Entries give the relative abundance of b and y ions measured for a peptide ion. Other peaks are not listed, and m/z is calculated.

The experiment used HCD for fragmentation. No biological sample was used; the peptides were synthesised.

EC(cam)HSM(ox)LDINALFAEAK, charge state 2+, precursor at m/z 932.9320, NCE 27
147.113	15	y1
218.150	47	y2
290.081	6	b2
347.193	22	y3
418.230	45	y4
427.139	47	b3
514.171	21	b4
558.726	3	b9++
565.298	43	y5
594.245	28	b10++
650.787	10	b11++
661.207	19	b5
678.382	18	y6
724.321	8	b12++
749.419	14	y7
759.839	6	b13++
774.291	16	b6
788.395	100	y14++
824.361	3	b14++
863.462	29	y8
868.411	22	y15++
889.318	20	b7
976.546	27	y9
1002.402	11	b8
1091.573	33	y10
1116.445	6	b9
1187.482	13	b10
1204.657	25	y11
1300.566	17	b11
1351.693	16	y12
1438.725	29	y13
1447.634	9	b12
1518.672	7	b13
1575.784	3	y14
1647.714	6	b14
1718.751	4	b15

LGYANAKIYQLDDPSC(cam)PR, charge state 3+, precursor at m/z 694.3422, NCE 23
175.119	17	y1
272.172	14	y2
308.647	24	y5++
334.176	14	b3
561.801	48	b10++
616.287	100	y5
618.343	16	b11++
675.856	55	b12++
731.314	47	y6
733.370	40	b13++
838.907	99	y14++
846.341	89	y7
874.425	57	y15++
955.957	49	y16++
959.425	44	y8
984.468	76	y17++
1122.594	14	b10

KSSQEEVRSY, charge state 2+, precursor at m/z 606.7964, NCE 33
182.081	3	y1
216.134	12	b2
269.113	5	y2
303.166	3	b3
425.214	9	y3
472.743	6	b8++
516.259	7	b9++
524.283	17	y4
560.267	3	b5
653.325	18	y5
689.310	5	b6
782.368	24	y6
788.378	5	b7
910.427	16	y7
997.458	65	y8
1084.491	100	y9

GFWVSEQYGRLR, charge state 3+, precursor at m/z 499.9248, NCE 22
175.119	1	y1
205.097	10	b2
332.698	1	y5++
391.176	9	b3
396.727	1	y6++
461.249	3	y7++
490.245	2	b4
504.765	49	y8++
554.299	61	y9++
577.277	1	b5
647.339	100	y10++
720.873	1	y11++

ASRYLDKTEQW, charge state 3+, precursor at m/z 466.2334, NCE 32
159.076	6	b2
205.097	39	y1
315.178	27	b3
417.727	3	b7++
468.251	17	b8++
478.241	27	b4
532.772	12	b9++
591.325	35	b5
596.801	10	b10++
663.328	4	y10++
691.341	3	y5
706.352	100	b6
806.368	3	y6
834.447	25	b7

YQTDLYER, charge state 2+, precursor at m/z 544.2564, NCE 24
175.119	3	y1
292.129	47	b2
304.162	3	y2
348.172	1	y5++
393.177	4	b3
398.695	1	y6++
462.725	4	y7++
467.225	8	y3
508.204	2	b4
580.309	9	y4
621.288	1	b5
695.336	15	y5
784.351	1	b6
796.384	100	y6
913.394	1	b7
924.442	6	y7

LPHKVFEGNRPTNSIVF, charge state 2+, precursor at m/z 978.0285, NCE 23
348.203	4	b3
476.298	4	b4
575.366	5	b5
722.435	5	b6
745.897	4	b13++
777.414	2	y7
789.413	4	b14++
804.431	3	y14++
845.955	31	b15++
851.477	6	b7
872.960	100	y15++
895.489	63	b16++
921.487	12	y16++
1104.580	8	y10
1178.643	5	b10
1233.622	3	y11
1380.691	9	y12
1479.759	7	y13

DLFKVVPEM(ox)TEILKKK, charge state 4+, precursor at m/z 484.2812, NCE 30
147.113	19	y1
229.118	29	b2
275.208	6	y2
315.239	2	y5++
376.187	6	b3
379.760	2	y6++
403.303	4	y3
411.569	37	y10+++
430.284	2	y7++
503.802	13	y8++
504.282	12	b4
516.387	4	y4
520.313	6	y13+++
568.323	12	y9++
569.336	36	y14+++
603.350	43	b5
616.850	100	y10++
629.471	5	y5
666.384	9	y11++
702.419	18	b6
715.918	12	y12++
859.561	3	y7
1232.692	2	y10

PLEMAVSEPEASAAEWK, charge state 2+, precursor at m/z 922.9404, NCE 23
147.113	4	y1
211.144	10	b2
333.192	14	y2
340.187	31	b3
462.235	6	y3
471.227	23	b4
533.272	6	y4
542.264	54	b5
604.309	5	y5
641.333	65	b6
691.341	8	y6
728.365	17	b7
762.378	5	y7
817.872	7	y15++
857.407	44	b8
891.421	3	y8
988.473	100	y9
1083.503	2	b10
1117.516	23	y10
1154.540	4	b11
1204.548	76	y11
1303.616	33	y12
1312.609	1	b13
1374.654	15	y13
1383.646	2	b14
1505.694	9	y14
1512.689	2	b15
1634.737	1	y15

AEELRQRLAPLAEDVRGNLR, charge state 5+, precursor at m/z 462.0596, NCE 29
175.119	9	y1
201.087	4	b2
288.203	1	y2
308.188	2	y5++
332.858	1	b8+++
343.853	1	y9+++
356.537	18	b9+++
357.722	100	y6++
388.888	1	b10+++
402.246	1	y3
413.898	1	y11+++
415.236	22	y7++
442.241	2	b7++
459.267	3	y4
479.757	43	y8++
498.783	6	b8++
515.275	71	y9++
527.306	11	y14+++
534.301	83	b9++
569.992	1	y15+++
582.828	4	b10++
620.344	3	y11++
639.370	28	b11++
655.862	1	y12++
674.888	10	b12++
739.410	1	b13++

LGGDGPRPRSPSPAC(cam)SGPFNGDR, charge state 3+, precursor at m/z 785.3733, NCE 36
171.113	15	b2
175.119	100	y1
453.749	15	b9++
461.210	13	y4
589.256	12	y11++
705.331	31	y6
753.368	10	b15++
762.353	35	y7
825.394	21	b17++
849.385	31	y8
851.392	30	y16++
947.455	16	b19++
1004.476	12	b20++
1009.416	37	y9
1080.453	24	y10
1090.500	50	b22++
1177.505	31	y11

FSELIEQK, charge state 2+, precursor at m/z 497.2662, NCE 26
147.113	17	y1
235.108	100	b2
259.153	3	y4++
275.171	31	y2
315.695	1	y5++
364.150	35	b3
380.216	3	y6++
404.214	45	y3
423.732	6	y7++
477.234	24	b4
517.298	65	y4
590.318	5	b5
630.382	58	y5
719.361	3	b6
759.425	99	y6
846.457	87	y7

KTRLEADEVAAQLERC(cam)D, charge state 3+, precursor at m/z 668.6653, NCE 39
134.045	6	y1
294.075	26	y2
314.692	5	b5++
346.655	2	y5++
350.211	10	b6++
386.251	7	b3
407.725	33	b7++
450.177	44	y3
472.246	44	b8++
499.335	2	b4
521.780	16	b9++
557.299	8	b10++
579.219	61	y4
628.378	18	b5
692.303	90	y5
699.415	19	b6
814.442	85	b7
820.362	53	y6
891.399	81	y7
943.484	100	b8
962.436	70	y8
1042.553	13	b9
1061.504	6	y9
1113.590	10	b10
1184.627	4	b11